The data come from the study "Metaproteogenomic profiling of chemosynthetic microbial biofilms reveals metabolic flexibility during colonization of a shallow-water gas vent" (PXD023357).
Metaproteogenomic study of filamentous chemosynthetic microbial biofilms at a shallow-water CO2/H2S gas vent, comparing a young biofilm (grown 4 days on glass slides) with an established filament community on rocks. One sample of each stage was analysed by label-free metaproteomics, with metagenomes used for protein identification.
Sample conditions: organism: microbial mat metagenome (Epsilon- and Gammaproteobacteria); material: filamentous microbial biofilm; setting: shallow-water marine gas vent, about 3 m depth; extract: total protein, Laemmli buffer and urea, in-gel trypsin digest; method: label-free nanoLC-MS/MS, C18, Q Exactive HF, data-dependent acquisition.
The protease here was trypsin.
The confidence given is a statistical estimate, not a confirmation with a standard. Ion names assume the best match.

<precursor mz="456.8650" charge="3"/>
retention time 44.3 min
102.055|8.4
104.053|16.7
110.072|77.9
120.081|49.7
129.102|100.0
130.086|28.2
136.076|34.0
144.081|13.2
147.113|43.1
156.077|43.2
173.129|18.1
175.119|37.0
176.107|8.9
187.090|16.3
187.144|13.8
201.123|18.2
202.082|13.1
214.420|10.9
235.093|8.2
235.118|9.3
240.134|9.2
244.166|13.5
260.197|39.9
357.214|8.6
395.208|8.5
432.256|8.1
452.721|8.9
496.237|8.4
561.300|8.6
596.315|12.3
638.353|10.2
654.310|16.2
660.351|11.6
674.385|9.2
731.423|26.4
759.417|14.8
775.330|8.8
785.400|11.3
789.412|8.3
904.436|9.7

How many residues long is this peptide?
Residue count: 11.

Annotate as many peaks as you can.
  102.055 imm(E)
  104.053 imm(M)
  175.119 y1
  235.093 a2
  395.208 y6++
  432.256 y3
  452.721 y7++
  496.237 y8++
  561.300 y4
  674.385 y5
  789.412 y6
  904.436 y7

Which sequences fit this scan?
MMDSN(deam)DLEKER
Confidence: 0.99

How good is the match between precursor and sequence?
We calculate m/z 456.8638, so the error is +2.5 ppm.

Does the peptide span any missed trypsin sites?
1 missed, following K9.

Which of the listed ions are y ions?
y1, y3, y4, y5, y6, y7 and y8.

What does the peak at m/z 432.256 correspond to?
That's y3 at m/z 432.256, in other words the last 3 residues (KER), charge 1+.